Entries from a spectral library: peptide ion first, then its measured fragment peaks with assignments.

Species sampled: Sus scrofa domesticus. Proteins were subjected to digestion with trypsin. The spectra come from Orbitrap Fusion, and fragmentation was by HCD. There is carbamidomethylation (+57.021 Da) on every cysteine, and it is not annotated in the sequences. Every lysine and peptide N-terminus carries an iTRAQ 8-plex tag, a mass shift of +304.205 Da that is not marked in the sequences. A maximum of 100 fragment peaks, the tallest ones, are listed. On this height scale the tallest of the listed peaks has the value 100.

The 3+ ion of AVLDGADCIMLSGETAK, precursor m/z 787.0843
133.043: 29 "imm. C(cam)"; 133.061: 11; 139.087: 9; 141.094: 26; 143.102: 20
145.100: 12; 145.110: 7; 147.110: 29; 149.117: 8; 159.104: 9
183.150: 49; 187.072: 7; 197.129: 9; 199.108: 22; 201.124: 11
201.179: 30; 203.184: 53; 205.191: 14; 211.144: 38; 213.087: 6
217.137: 20; 219.190: 28; 221.194: 48; 223.201: 11; 227.103: 64
229.119: 11; 244.093: 13 "internal DGA"; 245.132: 8; 246.129: 7; 256.093: 7
270.109: 7; 276.066: 9; 286.139: 8 "internal LDG"; 305.208: 29; 310.213: 14
313.114: 7; 323.218: 16; 326.172: 9; 328.180: 10; 330.186: 7
338.136: 11; 340.187: 41; 359.120: 10 "internal DGAD"; 376.245: 65 "b1"; 380.727: 21
385.136: 7; 416.246: 25; 439.257: 9; 447.318: 9 "a2"; 451.314: 100 "y1"
465.775: 10; 468.274: 12; 472.205: 8; 473.761: 14; 475.314: 91 "b2"
482.274: 9; 494.771: 8; 508.256: 11; 522.353: 47 "y2"; 564.398: 19
564.812: 9; 588.402: 48 "b3"; 600.811: 33; 602.333: 10; 623.399: 46 "y3"
637.221: 11; 657.357: 10; 666.362: 16; 674.877: 7; 679.430: 10
703.425: 60 "b4"; 716.397: 8; 730.390: 27; 731.406: 6; 750.301: 7
752.444: 15 "y4"; 760.447: 42 "b5"; 802.426: 14; 809.464: 51 "y5"; 811.457: 8
815.922: 9; 816.411: 74; 831.484: 37 "b6"; 858.961: 22; 872.958: 31
878.494: 10; 896.500: 54 "y6"; 922.493: 18; 946.511: 66 "b7"; 988.528: 7
1009.580: 18 "y7"; 1015.531: 88; 1078.546: 16 "a8"; 1106.542: 82 "b8"; 1128.615: 9
1140.618: 10 "y8"; 1191.629: 8 "a9"; 1200.611: 27; 1219.624: 30 "b9"; 1350.668: 15 "b10"
Certainty: 0.99

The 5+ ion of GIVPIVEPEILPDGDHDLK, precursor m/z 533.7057
110.071: 17 "imm. H"; 130.065: 5; 133.086: 9; 136.076: 5; 141.094: 10
143.102: 7; 145.098: 4; 145.112: 4; 147.112: 10; 149.116: 3
153.107: 11; 159.092: 5; 159.104: 5; 163.112: 4; 173.459: 6
182.614: 11; 183.149: 47 "internal PI-CO"; 185.093: 3 "internal PD-CO"; 185.166: 4; 197.129: 6 "internal VP"
199.108: 19 "internal EP-CO"; 201.126: 4; 201.180: 14; 203.184: 22; 205.191: 6
209.092: 6 "internal EP-H2O"; 211.144: 32 "internal PI"; 213.088: 5 "internal PD"; 215.141: 7; 219.192: 12
221.194: 17; 223.201: 4; 227.103: 55 "internal EP"; 229.119: 6; 243.134: 3 "internal EI"
253.096: 9; 271.130: 4; 273.136: 14; 275.142: 6; 305.208: 10 "cleaved tag"
310.110: 4 "internal GDH"; 310.213: 16 "internal IVP"; 312.190: 4; 319.111: 4; 336.221: 5
338.135: 10; 340.187: 23 "internal PEI"; 361.228: 5; 362.229: 96 "b1"; 385.135: 11 "internal PDGD"
408.745: 11 "y4 2+"; 411.262: 4; 423.225: 5; 425.141: 9 "internal DGDH"; 434.251: 9
439.255: 18 "internal PIVE"; 447.318: 35 "a2"; 451.314: 51 "y1"; 453.268: 3 "internal PEIL"; 467.310: 14
474.316: 7; 475.313: 100 "b2"; 494.201: 6; 494.770: 15 "y6 2+"; 522.198: 6
536.309: 3; 540.166: 5; 546.389: 7 "a3"; 547.328: 5; 550.385: 7
552.281: 13 "y7 2+"; 564.398: 23 "y2"; 573.383: 3; 574.382: 66 "b3"; 580.397: 9
591.803: 6 "y8-H2O 2+"; 600.311: 3; 600.810: 41 "y8 2+"; 619.212: 4; 637.223: 14
657.355: 6 "y9 2+"; 665.350: 10 "y15 3+"; 679.426: 17 "y3"; 681.441: 18; 684.335: 3
694.398: 3; 750.305: 5; 756.524: 3 "a5"; 778.431: 6; 784.520: 17 "b5"
794.528: 6; 809.432: 9; 816.485: 10 "y4"; 883.579: 5 "b6"; 896.410: 7
938.473: 11; 982.423: 3; 988.527: 4 "y6"; 1012.631: 12 "b7"; 1200.607: 10 "y8"
Certainty: 0.99

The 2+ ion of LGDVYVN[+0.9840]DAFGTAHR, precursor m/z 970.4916
110.071: 40 "imm. H"; 136.076: 10 "imm. Y"; 138.055: 39; 139.087: 24; 141.093: 38
143.101: 28; 145.100: 14; 145.110: 12; 147.110: 38; 149.116: 20
149.836: 18; 149.850: 13; 155.081: 18; 157.097: 14; 158.081: 19
159.104: 20; 160.088: 14; 161.110: 10; 163.111: 11; 168.066: 10
170.100: 7; 173.468: 23; 175.119: 79 "y1"; 190.151: 7; 199.108: 7
201.181: 35; 203.184: 67; 204.087: 17; 205.190: 34; 219.191: 20
221.195: 30; 223.202: 16; 226.119: 63; 252.146: 11; 253.079: 28
255.086: 45; 257.093: 7; 269.161: 10; 274.093: 14; 295.150: 14 "y2-NH3"
297.156: 61; 304.225: 16; 305.206: 30; 362.230: 7; 368.194: 23
383.212: 8 "y3"; 390.299: 10 "a1"; 404.276: 10; 418.291: 70 "b1"; 420.235: 11
427.228: 9; 437.213: 8; 451.313: 34; 452.273: 8; 455.228: 9
467.222: 8; 475.316: 19 "b2"; 476.272: 12; 477.282: 8; 486.281: 18
524.257: 7 "y5-NH3"; 548.363: 9; 557.318: 34; 590.340: 100 "b3"; 653.295: 18
671.306: 10; 688.350: 11 "y6"; 689.412: 31 "b4"; 694.372: 34; 699.357: 8
744.387: 8; 747.388: 23; 756.855: 8; 759.390: 100 "y7"; 766.363: 8
809.397: 9; 852.472: 36 "b5"; 857.396: 16 "y8-NH3"; 868.459: 8; 874.416: 95 "y8"
896.430: 20; 930.443: 9; 943.439: 8; 951.541: 14 "b6"; 952.502: 11
972.425: 13 "y9-NH3"; 989.441: 59 "y9"; 1009.516: 15; 1031.510: 7; 1066.572: 14 "b7"
1088.518: 15 "y10"; 1116.580: 15; 1156.591: 11; 1216.573: 7; 1251.583: 21 "y11"
1350.640: 22 "y12"; 1522.682: 26 "y14"; 1635.761: 32; 1636.775: 37; 1864.978: 8
Certainty: 0.99

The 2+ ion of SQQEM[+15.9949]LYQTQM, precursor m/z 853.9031
110.072: 76; 129.102: 14; 136.076: 100 "imm. Y"; 139.087: 43; 141.093: 57
141.103: 15; 143.102: 58; 145.098: 23; 145.112: 26; 147.110: 57
149.117: 30; 150.058: 15 "y1"; 156.077: 19; 157.097: 35; 158.081: 47
159.104: 52; 160.088: 30; 161.111: 23; 162.094: 15; 163.111: 28
167.082: 16; 169.097: 35; 173.466: 33; 175.120: 42; 181.097: 18
189.090: 15; 195.076: 28; 201.180: 80; 203.184: 96; 205.190: 56
212.103: 43; 213.087: 33; 219.191: 54; 221.195: 54; 223.201: 36
227.103: 10; 230.113: 69; 239.114: 9; 249.052: 11; 249.161: 10
253.079: 32; 257.124: 13; 260.106: 57 "y2-H2O"; 261.089: 40 "y2-NH3"; 266.151: 14
277.086: 12; 278.117: 19 "y2"; 292.129: 17; 301.086: 15; 304.222: 12
305.207: 67; 323.135: 17; 323.219: 18; 333.237: 10; 337.188: 17
340.163: 10; 362.138: 11 "y3-NH3"; 362.228: 10; 374.230: 17; 375.168: 13
376.238: 24; 379.165: 13 "y3"; 389.202: 29; 392.240: 36 "b1"; 404.276: 59
405.144: 12 "internal QEM[+15.9949]"; 418.296: 26; 419.254: 15; 420.237: 10; 434.251: 15
451.313: 71; 454.211: 12; 462.716: 26; 473.268: 12; 502.287: 11 "b2-H2O"
517.361: 14; 520.300: 43 "b2"; 522.354: 11; 548.364: 10; 620.363: 11 "a3"
648.362: 55 "b3"; 749.401: 16; 761.433: 15; 777.402: 89 "b4"; 783.459: 15
833.024: 10; 860.440: 63 "b5-CH4SO"; 924.437: 94 "b5"; 945.529: 14; 973.522: 50 "b6-CH4SO"
1009.523: 30 "a6"; 1037.519: 63 "b6"; 1073.590: 10; 1108.579: 15; 1136.587: 24 "b7-CH4SO"
1153.617: 10; 1172.593: 11 "a7"; 1200.586: 26 "b7"; 1264.642: 15 "b8-CH4SO"; 1360.812: 11
Certainty: 0.99